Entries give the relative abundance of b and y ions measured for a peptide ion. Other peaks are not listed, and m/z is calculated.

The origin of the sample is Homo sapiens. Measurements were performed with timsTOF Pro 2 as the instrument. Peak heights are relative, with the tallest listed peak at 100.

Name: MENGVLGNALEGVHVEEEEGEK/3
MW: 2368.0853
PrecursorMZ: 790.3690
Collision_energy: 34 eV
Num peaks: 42
261.090 25 b2
276.155 3 y2
333.177 7 y3
375.133 20 b3
432.155 23 b4
462.219 4 y4
531.223 40 b5
543.241 12 y9++
591.262 9 y5
592.775 4 y10++
621.286 8 y11++
644.307 28 b6
685.807 10 y12++
701.329 3 b7
711.346 4 b14++
720.305 5 y6
742.349 13 y13++
760.880 4 b15++
777.868 3 y14++
815.372 2 b8
825.401 3 b16++
834.889 18 y15++
849.347 10 y7
863.400 82 y16++
886.409 3 b9
889.923 7 b17++
919.942 100 y17++
948.416 7 y8
954.444 4 b18++
969.476 11 y18++
997.987 27 y19++
999.493 8 b10
1047.476 4 b20++
1055.008 26 y20++
1085.475 11 y9
1111.997 5 b21++
1119.530 5 y21++
1128.535 2 b11
1184.543 4 y10
1185.557 4 b12
1241.564 7 y11
1370.607 1 y12

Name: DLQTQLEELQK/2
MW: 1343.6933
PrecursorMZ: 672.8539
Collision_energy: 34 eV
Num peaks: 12
275.171 54 y2
357.177 57 b3
388.255 37 y3
458.225 100 b4
517.298 33 y4
586.283 39 b5
646.341 47 y5
699.367 27 b6
759.425 27 y6
887.483 58 y7
988.531 49 y8
1116.589 71 y9

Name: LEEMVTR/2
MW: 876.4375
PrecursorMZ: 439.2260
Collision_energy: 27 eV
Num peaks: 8
243.134 15 b2
276.167 4 y2
372.177 16 b3
375.235 17 y3
503.217 4 b4
506.276 81 y4
635.318 100 y5
764.361 44 y6